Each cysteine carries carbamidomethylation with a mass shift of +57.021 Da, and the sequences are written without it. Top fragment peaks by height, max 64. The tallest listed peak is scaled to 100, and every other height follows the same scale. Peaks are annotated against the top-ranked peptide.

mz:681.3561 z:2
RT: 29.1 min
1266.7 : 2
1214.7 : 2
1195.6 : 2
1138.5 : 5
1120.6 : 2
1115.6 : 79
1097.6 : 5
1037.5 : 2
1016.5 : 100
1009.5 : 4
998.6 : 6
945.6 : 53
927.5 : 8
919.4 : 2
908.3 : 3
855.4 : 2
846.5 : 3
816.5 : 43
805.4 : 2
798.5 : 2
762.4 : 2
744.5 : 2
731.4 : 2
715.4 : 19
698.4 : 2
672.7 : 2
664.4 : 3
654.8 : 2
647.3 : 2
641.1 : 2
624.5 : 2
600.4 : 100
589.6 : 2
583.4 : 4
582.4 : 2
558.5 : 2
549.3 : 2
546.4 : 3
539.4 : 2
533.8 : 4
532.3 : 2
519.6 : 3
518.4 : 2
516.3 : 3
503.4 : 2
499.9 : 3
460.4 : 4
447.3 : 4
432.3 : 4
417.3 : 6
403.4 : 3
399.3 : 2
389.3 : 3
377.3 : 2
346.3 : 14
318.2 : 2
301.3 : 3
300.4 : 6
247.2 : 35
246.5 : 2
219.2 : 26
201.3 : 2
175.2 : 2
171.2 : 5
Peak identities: 175.2 (y1); 432.3 (y4); 503.4 (y5); 600.4 (y6); 715.4 (y7); 816.5 (y8); 945.6 (y9); 1016.5 (y10); 1115.6 (y11); 558.5 (y11(2+)); 247.2 (b2); 346.3 (b3); 417.3 (b4); 546.4 (b5); 582.4 (y6-H2O); 583.4 (y6-NH3); 798.5 (y8-H2O); 927.5 (y9-H2O); 998.6 (y10-H2O); 1097.6 (y11-H2O); 399.3 (b4-H2O); 219.2 (a2); 318.2 (a3); 389.3 (a4); 518.4 (a5)
Peptide call: FVVAETDPAGTVR (confidence 99%)
Cleavages seen: 9 of 12 | Measured neutral mass: 1360.698 Da | Order not shown by the fragments: F1-V2, G10-V12

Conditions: Conditions of this sample: run type: fraction series; organism: Candidatus Nanohaloarchaeum antarcticus with Halorubrum lacusprofundi (enrichment co-culture); material: cells (whole cell protein extract); extract: SDS-PAGE gel slice, in-gel trypsin digest; fraction: gel slice 95-175 kDa. The enzyme used for digestion was trypsin. The measurements were made on Orbitrap Fusion Lumos. Expect fragment mass errors of up to 0.5 m/z.